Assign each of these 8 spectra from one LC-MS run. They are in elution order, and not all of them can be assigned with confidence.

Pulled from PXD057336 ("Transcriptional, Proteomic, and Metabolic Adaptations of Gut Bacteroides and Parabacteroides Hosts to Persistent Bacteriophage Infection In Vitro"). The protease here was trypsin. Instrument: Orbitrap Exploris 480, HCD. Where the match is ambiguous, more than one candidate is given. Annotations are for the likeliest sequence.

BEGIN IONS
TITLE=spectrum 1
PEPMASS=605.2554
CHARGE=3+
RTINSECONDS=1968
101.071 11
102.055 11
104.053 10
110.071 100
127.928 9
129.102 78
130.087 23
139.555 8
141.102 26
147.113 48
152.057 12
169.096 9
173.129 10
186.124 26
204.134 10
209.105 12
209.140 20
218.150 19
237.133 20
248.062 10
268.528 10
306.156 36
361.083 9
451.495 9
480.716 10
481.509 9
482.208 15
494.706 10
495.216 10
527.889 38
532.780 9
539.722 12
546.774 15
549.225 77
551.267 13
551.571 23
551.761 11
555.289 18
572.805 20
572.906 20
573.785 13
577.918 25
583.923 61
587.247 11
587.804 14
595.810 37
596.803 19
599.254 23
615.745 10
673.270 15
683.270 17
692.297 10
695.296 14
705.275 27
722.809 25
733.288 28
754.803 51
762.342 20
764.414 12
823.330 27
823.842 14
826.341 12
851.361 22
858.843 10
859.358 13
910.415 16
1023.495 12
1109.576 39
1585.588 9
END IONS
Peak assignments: 102.055 Imm-E, 104.053 Imm-M, 110.071 Imm-H, 129.102 y1-H2O, 130.087 y1-NH3, 141.102 a2, 147.113 y1, 169.096 b2, 218.150 y2, 306.156 b3, 482.208 y8^2+, 494.706 b9^2+, 539.722 y9^2+, 549.225 y14^3+, 572.906 y15^3+, 583.923 precursor-CH4SO^3+, 599.254 precursor-H2O^3+, 673.270 y12-CH4SO^2+, 705.275 y12^2+, 722.809 y13-CH4SO^2+, 733.288 b13^2+, 754.803 y13^2+, 762.342 y7-CH4SO, 823.330 y14^2+, 826.341 y7, 851.361 b8, 858.843 y15^2+
Best hit: PAHVDSEDHM[Oxidation]ESNMAK (confidence 0.60) / PAHVDSEDHMESNM[Oxidation]AK (confidence 0.40)
Neutral mass: 1812.744 Da

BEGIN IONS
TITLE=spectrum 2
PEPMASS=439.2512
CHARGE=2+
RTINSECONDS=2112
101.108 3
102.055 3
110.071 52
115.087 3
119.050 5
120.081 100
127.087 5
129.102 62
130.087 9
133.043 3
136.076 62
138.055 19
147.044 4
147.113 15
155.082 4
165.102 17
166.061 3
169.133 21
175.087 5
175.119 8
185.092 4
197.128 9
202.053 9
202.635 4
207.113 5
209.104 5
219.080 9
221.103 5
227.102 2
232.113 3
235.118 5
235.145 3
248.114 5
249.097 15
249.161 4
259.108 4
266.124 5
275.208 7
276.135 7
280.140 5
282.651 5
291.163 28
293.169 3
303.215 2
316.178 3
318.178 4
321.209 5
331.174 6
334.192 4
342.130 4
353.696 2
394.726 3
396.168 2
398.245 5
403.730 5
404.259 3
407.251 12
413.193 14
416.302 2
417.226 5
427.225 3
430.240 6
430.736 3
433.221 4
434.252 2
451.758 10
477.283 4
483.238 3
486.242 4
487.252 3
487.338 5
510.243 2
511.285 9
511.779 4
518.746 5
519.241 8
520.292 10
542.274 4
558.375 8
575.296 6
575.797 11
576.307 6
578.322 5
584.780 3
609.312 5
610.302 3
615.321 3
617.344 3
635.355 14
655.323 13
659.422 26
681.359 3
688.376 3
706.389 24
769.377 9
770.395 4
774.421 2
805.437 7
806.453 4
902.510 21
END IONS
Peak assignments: 101.108 Imm-K, 129.102 y1-H2O, 130.087 y1-NH3, 147.113 y1, 155.082 b2-CH4SO, 219.080 b2, 303.215 y2, 321.209 y6-H2O^2+, 394.726 y7-H2O^2+, 403.730 y7^2+, 407.251 precursor-CH4SO^2+, 416.302 y3, 430.240 precursor-H2O^2+, 430.736 precursor-NH3^2+, 487.338 y4, 511.285 b6-CH4SO, 558.375 y5, 575.296 b6, 659.422 y6, 806.453 y7
Best hit: AM[Oxidation]TAAIRK (confidence 0.90)
Neutral mass: 876.488 Da; Specificity: one end was not made by the enzyme

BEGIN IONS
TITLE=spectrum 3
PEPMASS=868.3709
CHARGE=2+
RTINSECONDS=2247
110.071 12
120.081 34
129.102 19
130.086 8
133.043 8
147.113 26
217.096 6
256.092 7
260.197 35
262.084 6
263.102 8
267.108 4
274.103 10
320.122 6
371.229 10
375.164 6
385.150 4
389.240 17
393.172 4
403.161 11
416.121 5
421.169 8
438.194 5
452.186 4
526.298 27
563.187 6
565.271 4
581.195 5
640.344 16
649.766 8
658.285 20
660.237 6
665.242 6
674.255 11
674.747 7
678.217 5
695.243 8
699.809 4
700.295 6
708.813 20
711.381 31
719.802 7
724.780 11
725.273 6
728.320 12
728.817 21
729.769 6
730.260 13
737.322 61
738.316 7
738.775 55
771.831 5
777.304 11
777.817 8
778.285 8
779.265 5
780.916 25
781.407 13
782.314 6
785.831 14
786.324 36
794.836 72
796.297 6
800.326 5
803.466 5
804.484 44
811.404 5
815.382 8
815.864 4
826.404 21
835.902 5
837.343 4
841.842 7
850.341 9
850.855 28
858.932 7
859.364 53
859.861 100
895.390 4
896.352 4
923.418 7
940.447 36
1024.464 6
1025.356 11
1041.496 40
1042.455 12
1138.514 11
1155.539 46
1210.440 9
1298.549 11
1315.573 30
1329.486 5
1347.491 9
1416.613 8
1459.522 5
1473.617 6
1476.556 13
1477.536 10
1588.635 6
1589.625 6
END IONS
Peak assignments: 110.071 Imm-H, 120.081 Imm-F, 129.102 y1-H2O, 130.086 y1-NH3, 133.043 Imm-C(cam), 147.113 y1, 256.092 int. N[Deamidated]GT-H2O, 260.197 y2, 262.084 int. TC[Carbamidomethyl], 263.102 b2, 267.108 int. HE, 274.103 int. N[Deamidated]GT, 320.122 b3, 371.229 y3-H2O, 389.240 y3, 403.161 b4-H2O, 421.169 b4, 452.186 int. ANHE, 526.298 y4, 563.187 b5-H2O, 581.195 b5, 640.344 y5, 649.766 y11-NH3^2+, 658.285 y11^2+, 665.242 b12-H2O^2+, 674.255 b12^2+, 678.217 b6-NH3, 695.243 b6, 699.809 y12-H2O^2+, 700.295 y12-NH3^2+, 708.813 y12^2+, 711.381 y6, 728.320 y13-H2O^2+, 728.817 y13-NH3^2+, 729.769 b13-H2O^2+, 730.260 b13-NH3^2+, 737.322 y13^2+, 738.775 b13^2+, 778.285 b7-H2O, 779.265 b7-NH3, 785.831 y14-H2O^2+, 794.836 y14^2+, 796.297 b7, 826.404 y7, 859.364 precursor-H2O^2+, 859.861 precursor-NH3^2+, 923.418 y8-NH3, 940.447 y8, 1024.464 y9-NH3, 1025.356 b9, 1041.496 y9, 1138.514 y10-NH3, 1155.539 y10, 1210.440 b11, 1298.549 y11-NH3, 1315.573 y11, 1329.486 b12-H2O, 1347.491 b12, 1416.613 y12, 1459.522 b13-NH3, 1476.556 b13, 1589.625 b14
Best hit: FN[Deamidated]GTC[Carbamidomethyl]NTNDANHEIK (confidence 0.99)
Neutral mass: 1734.727 Da

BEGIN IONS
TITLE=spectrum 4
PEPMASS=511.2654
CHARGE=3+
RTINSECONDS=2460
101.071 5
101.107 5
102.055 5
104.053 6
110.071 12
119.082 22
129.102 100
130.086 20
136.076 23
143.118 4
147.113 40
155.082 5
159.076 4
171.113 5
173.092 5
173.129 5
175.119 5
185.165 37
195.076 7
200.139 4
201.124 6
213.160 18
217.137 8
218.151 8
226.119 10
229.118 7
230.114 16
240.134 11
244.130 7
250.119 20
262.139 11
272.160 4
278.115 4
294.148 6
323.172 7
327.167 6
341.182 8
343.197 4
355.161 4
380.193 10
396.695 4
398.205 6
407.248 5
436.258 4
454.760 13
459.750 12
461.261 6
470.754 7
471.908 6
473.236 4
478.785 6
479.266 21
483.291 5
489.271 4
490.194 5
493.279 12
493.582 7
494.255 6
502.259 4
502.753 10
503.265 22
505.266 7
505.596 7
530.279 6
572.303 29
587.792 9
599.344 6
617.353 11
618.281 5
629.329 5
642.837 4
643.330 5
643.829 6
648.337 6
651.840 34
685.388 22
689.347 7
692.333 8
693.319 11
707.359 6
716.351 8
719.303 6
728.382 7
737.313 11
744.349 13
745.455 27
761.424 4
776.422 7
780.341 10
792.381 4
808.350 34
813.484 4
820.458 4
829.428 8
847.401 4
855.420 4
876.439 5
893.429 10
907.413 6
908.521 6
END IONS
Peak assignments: 101.071 Imm-Q, 101.107 Imm-K, 104.053 Imm-M, 129.102 y1-H2O, 130.086 y1-NH3, 147.113 y1, 200.139 y2-H2O, 201.124 y2-NH3, 218.151 y2, 230.114 b2, 341.182 b3-NH3, 343.197 y7^2+, 355.161 int. LSN[Ammonia-loss]G, 407.248 y8^2+, 473.236 b4, 490.194 int. KDMD, 505.266 precursor-H2O^3+, 505.596 precursor-H2O^3+ iso1, 530.279 y10^2+, 572.303 y6, 587.792 y11^2+, 642.837 y12-H2O^2+, 643.330 y12-NH3^2+, 643.829 y12-NH3^2+ iso1, 651.840 y12^2+, 685.388 y7, 707.359 y13-NH3^2+, 719.303 b6, 813.484 y8, 847.401 b7
Best hit: TQKDMDKLSN[Ammonia-loss]GLAK (confidence 0.70) / another sequence or form (confidence 0.30)
Neutral mass: 1530.774 Da

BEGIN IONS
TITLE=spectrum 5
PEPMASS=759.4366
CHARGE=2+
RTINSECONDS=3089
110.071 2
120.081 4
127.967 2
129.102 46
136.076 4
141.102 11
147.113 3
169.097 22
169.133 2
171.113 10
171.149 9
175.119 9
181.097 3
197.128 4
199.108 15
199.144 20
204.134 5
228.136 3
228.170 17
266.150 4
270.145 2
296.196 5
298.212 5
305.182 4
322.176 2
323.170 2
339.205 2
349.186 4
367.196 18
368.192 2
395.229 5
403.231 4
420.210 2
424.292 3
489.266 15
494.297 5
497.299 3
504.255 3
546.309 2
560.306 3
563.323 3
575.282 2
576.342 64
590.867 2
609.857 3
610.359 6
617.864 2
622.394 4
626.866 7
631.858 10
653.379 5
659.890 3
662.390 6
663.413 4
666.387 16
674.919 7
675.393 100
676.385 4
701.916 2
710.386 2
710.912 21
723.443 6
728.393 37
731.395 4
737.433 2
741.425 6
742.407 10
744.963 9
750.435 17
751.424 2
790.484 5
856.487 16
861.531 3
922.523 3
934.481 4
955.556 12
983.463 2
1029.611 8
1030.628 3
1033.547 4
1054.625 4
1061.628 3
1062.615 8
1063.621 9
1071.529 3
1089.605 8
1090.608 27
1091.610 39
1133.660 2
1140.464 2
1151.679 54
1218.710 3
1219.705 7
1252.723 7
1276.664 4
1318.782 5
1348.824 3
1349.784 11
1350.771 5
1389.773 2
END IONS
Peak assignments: 129.102 y1-H2O, 141.102 a2, 147.113 y1, 169.097 b2, 169.133 int. PV-CO, 171.113 int. PT-CO, 171.149 int. VV-CO, 181.097 int. PT-H2O, 197.128 int. PV, 199.108 int. PT, 199.144 int. VV, 204.134 y2, 228.170 int. VK, 266.150 b3, 270.145 int. APT, 296.196 int. PVV, 305.182 y3, 339.205 a4, 349.186 b4-H2O, 367.196 b4, 395.229 int. PTPV, 424.292 int. PVVK, 489.266 y5, 494.297 int. PTPVV, 560.306 y6, 563.323 b6, 576.342 y12^2+, 617.864 y13-H2O^2+, 622.394 int. PTPVVK, 626.866 y13^2+, 662.390 b7, 666.387 y14-H2O^2+, 675.393 y14^2+, 710.386 y8-H2O, 710.912 y15^2+, 728.393 y8, 750.435 precursor-H2O^2+, 790.484 b8, 856.487 y9, 955.556 y10, 1029.611 b11, 1054.625 y11, 1133.660 y12-H2O, 1151.679 y12, 1252.723 y13, 1349.784 y14
Best hit: PAPTPVVKPAAPSTGK (confidence 0.99)
Neutral mass: 1516.859 Da; Specificity: one end was not made by the enzyme

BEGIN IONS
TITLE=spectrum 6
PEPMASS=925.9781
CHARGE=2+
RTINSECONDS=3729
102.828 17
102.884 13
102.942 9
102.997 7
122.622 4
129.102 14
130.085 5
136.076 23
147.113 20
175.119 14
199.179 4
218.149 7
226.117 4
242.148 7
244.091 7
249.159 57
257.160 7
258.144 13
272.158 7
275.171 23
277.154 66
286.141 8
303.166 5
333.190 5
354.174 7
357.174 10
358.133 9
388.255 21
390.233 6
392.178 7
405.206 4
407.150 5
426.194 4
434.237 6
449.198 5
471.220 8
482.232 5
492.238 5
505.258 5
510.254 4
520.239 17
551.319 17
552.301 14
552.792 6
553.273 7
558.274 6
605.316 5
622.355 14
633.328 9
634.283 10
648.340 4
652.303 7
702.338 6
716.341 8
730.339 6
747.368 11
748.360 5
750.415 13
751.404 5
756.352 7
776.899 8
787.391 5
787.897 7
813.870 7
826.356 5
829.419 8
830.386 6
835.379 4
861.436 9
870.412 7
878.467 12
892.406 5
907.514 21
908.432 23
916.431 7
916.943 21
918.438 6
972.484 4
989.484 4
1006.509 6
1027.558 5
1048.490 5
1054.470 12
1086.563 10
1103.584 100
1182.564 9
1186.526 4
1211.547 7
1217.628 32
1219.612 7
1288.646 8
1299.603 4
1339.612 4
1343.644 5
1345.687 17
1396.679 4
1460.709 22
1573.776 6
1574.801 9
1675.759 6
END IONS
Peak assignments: 129.102 y1-H2O, 130.085 y1-NH3, 136.076 Imm-Y, 147.113 y1, 226.117 int. PQ, 242.148 int. IQ, 244.091 int. DGA, 249.159 a2, 257.160 y2-H2O, 258.144 y2-NH3, 275.171 y2, 277.154 b2, 286.141 int. IDG, 354.174 int. PQQ, 357.174 int. IDGA, 358.133 int. DGAN, 388.255 y3, 390.233 b3, 392.178 int. YID, 482.232 int. PQQQ, 505.258 b4, 551.319 y4, 552.301 y9^2+, 553.273 int. PQQQA, 622.355 y5, 633.328 b6, 730.339 b7-NH3, 747.368 b7, 750.415 y6, 787.391 y14^2+, 787.897 y14^2+ iso1, 861.436 y7-NH3, 878.467 y7, 972.484 b9, 1086.563 y9-NH3, 1103.584 y9, 1217.628 y10, 1288.646 y11, 1345.687 y12, 1460.709 y13, 1573.776 y14
Best hit: IYIDGANPQQQAYIQK isolated at M+1 (confidence 0.99)
Neutral mass: 1849.942 Da (M+1 peak)

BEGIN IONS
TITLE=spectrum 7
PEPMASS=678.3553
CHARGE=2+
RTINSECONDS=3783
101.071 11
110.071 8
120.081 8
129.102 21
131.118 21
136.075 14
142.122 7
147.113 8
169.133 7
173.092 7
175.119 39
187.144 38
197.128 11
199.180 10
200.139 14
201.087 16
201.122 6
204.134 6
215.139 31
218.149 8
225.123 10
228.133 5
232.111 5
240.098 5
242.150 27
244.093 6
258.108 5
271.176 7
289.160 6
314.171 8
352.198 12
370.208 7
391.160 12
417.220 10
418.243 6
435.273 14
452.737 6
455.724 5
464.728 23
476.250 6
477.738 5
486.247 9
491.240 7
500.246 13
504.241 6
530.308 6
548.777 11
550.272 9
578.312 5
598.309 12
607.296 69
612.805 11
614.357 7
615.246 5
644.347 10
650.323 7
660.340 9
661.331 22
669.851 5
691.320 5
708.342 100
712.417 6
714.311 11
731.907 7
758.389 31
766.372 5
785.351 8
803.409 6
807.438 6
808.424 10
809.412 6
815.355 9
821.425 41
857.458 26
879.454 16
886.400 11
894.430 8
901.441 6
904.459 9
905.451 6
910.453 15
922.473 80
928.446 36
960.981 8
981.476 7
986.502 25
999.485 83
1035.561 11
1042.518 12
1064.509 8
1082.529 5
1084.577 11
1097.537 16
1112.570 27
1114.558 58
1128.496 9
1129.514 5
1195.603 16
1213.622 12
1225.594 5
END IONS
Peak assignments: 101.071 Imm-Q, 175.119 y1, 225.123 b2-NH3, 242.150 b2, 289.160 y2, 352.198 b3-H2O, 370.208 b3, 417.220 y3, 530.308 y4, 548.777 y9-H2O^2+, 612.805 y10-H2O^2+, 644.347 y5, 758.389 y6, 857.458 y7, 986.502 y8, 1097.537 y9-NH3, 1114.558 y9, 1225.594 y10-NH3
Best hit: LQQEVNNLQNR (confidence 0.99)
Neutral mass: 1354.696 Da; Specificity: one end was not made by the enzyme

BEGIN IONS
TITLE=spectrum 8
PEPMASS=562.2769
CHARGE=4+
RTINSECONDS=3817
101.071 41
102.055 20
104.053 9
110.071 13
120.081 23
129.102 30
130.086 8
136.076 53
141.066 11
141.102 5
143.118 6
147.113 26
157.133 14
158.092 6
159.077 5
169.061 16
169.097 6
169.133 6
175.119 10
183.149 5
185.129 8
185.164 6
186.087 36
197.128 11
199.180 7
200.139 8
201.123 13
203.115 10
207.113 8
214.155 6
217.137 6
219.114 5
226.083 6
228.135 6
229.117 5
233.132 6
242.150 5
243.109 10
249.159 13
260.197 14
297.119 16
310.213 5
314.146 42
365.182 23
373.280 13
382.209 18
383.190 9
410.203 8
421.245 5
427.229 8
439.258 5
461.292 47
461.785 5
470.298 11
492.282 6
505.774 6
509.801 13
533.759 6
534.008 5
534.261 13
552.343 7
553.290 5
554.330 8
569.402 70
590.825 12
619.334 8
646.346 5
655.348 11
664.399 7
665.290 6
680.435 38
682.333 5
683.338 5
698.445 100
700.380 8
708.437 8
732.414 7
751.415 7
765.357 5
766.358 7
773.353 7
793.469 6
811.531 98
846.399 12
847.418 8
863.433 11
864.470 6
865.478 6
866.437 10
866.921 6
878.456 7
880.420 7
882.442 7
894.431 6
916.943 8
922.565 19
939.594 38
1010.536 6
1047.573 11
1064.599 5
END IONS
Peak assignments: 101.071 Imm-Q, 102.055 Imm-E, 104.053 Imm-M, 110.071 Imm-H, 136.076 Imm-Y, 158.092 y1-NH3, 175.119 y1, 183.149 a2, 505.774 y8^2+, 533.759 y19^4+, 534.008 y19^4+ iso1, 590.825 y10^2+, 646.346 y11-H2O^2+, 655.348 y11^2+, 682.333 b13^2+, 773.353 b8, 882.442 y7, 894.431 b17-NH3^2+, 916.943 y16^2+, 1010.536 y8
Best hit: LPAMTGSDYEAVKAQIEHER isolated at M+1 (confidence 0.75) / another sequence or form (confidence 0.25)
Neutral mass: 2245.078 Da (M+1 peak)